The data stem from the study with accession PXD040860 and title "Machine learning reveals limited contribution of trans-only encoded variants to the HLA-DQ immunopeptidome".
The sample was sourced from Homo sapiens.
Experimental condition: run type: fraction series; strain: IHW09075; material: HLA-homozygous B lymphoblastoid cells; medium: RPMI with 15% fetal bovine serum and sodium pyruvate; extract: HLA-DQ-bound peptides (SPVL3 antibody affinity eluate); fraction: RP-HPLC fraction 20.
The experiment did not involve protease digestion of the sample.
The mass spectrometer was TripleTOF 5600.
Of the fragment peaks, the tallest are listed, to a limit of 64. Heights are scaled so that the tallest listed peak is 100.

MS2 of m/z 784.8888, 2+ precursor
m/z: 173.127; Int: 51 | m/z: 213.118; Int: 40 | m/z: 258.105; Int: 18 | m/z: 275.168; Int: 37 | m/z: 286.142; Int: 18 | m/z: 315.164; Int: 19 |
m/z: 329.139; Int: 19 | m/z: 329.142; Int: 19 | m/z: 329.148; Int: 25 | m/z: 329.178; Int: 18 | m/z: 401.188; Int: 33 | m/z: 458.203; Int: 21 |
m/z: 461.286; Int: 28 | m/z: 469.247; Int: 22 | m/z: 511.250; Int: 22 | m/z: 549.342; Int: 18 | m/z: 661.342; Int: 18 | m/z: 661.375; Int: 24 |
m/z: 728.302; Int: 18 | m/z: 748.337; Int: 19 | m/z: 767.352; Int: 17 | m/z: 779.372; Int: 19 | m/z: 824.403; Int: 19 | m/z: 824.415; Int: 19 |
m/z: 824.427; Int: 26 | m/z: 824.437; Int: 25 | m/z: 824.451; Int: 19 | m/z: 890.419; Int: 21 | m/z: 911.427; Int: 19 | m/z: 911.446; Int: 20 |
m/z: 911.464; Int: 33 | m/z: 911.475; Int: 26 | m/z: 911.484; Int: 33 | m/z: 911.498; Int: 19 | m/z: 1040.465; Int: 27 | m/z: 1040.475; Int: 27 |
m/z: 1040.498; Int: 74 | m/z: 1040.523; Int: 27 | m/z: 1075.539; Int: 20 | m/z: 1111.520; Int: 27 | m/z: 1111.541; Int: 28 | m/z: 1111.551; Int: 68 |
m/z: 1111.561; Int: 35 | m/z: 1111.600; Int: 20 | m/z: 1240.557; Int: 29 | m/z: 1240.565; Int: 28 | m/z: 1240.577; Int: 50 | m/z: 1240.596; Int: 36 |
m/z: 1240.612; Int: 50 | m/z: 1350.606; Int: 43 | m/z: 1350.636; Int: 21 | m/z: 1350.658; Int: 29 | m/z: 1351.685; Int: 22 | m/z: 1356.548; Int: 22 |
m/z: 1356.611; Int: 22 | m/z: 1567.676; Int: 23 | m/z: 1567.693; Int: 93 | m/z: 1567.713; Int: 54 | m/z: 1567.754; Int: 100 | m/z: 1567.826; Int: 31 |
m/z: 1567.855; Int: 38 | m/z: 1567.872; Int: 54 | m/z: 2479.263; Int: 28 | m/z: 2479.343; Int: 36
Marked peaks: 275.17 = y3 +GAK, 461.29 = y5 +SV, 661.34 = y7 +AE, 824.42 = y8 +Y, 911.45 = y9 +S, 1040.50 = y10 +E, 1111.52 = y11 +A, 1240.57 = y12 +E, 329.18 = b3 +SIQ, 1350.61 = y13-H2O, 511.25 = b5-H2O, 728.30 = b7-NH3, 890.42 = b8-H2O, 173.13 = a2, 315.16 = int. SVGA, 329.14 = int. QEA
Peptide: SIQEAESYAESVGAK [99%]
Mods: none
Precursor error: +16.9 ppm
Intensity explained: 24%
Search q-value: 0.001
Organism: Homo sapiens
Order taken from the database: S1-Q3, A9-E10, S11-V12, G13-K15